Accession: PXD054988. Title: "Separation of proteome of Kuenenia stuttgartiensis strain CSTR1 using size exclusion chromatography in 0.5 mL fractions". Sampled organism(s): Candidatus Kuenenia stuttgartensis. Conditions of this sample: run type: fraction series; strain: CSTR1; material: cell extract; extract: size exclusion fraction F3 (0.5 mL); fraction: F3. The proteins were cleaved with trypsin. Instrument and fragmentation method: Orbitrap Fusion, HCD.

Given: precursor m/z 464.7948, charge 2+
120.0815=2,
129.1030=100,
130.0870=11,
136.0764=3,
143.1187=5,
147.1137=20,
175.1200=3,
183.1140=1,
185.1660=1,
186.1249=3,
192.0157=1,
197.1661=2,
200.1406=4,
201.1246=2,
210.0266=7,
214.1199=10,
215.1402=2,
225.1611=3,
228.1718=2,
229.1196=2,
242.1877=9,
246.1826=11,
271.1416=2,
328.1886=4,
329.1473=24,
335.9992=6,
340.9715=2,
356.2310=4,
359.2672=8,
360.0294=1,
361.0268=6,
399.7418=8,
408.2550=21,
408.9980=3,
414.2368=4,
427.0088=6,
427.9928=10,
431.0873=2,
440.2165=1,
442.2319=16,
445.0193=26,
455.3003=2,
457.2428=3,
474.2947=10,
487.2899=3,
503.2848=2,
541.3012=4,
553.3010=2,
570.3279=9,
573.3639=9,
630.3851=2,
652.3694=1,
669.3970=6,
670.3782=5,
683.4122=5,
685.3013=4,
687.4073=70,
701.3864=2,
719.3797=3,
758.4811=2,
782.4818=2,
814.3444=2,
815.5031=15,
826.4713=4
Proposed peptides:
- LKNVDIVK | confident, 99%
Modifications: none
Share of listed intensity explained: 75%
Bond coverage: 7 of 7
Source protein: 50S ribosomal protein L17 (rplQ, Q1Q167)
Residues: 80-87
Protein's organism: Kuenenia stuttgartiensis
Measured neutral mass: 927.575 Da
Identified fragments: {"y1": 147.1137, "y2": 246.1826, "y3": 359.2672, "y4": 474.2947, "y5": 573.3639, "y6": 687.4073, "y7": 815.5031, "y7++": 408.2550, "b2": 242.1877, "b3": 356.2310, "b4": 455.3003, "b5": 570.3279, "b6": 683.4122, "b7": 782.4818, "y1-H2O": 129.1030, "y1-NH3": 130.0870, "y2-H2O": 228.1718, "y6-H2O": 669.3970, "y6-NH3": 670.3782, "y7-NH3++": 399.7418, "b2-NH3": 225.1611, "b5-NH3": 553.3010, "internal NV-CO": 186.1249, "internal DI-CO": 201.1246, "internal NV": 214.1199, "internal DI": 229.1196, "internal VDI": 328.1886, "internal NVD": 329.1473, "internal NVDI": 442.2319, "internal KNVD": 457.2428}